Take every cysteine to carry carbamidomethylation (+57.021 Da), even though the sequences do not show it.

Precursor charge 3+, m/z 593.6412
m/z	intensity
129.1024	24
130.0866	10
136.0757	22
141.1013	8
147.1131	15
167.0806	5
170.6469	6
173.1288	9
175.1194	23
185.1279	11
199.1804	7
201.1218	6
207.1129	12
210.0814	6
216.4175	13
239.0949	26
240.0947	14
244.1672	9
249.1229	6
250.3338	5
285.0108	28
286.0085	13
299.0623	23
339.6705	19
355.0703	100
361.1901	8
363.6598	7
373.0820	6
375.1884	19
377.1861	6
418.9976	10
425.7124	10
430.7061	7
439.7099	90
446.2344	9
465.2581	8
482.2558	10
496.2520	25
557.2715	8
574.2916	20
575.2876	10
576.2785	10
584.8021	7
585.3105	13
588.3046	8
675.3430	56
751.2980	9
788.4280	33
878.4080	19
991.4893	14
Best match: (+42.01)-ARVDHGAEIITQSPSR
Match probability: 65%
Interpreted peaks:
  175.1194 y1
  446.2344 y4
  574.2916 y5
  675.3430 y6
  788.4280 y7
  339.6705 b6^2+
  375.1884 b7^2+
  878.4080 b8
  439.7099 b8^2+
  991.4893 b9
  496.2520 b9^2+
  557.2715 y5-NH3
  430.7061 b8-H2O^2+

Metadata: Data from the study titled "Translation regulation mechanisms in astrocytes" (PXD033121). The biological source of the sample is Mus musculus. Protein digestion was performed with trypsin. The fragmentation method was HCD, and the measurements were made on Q Exactive HF.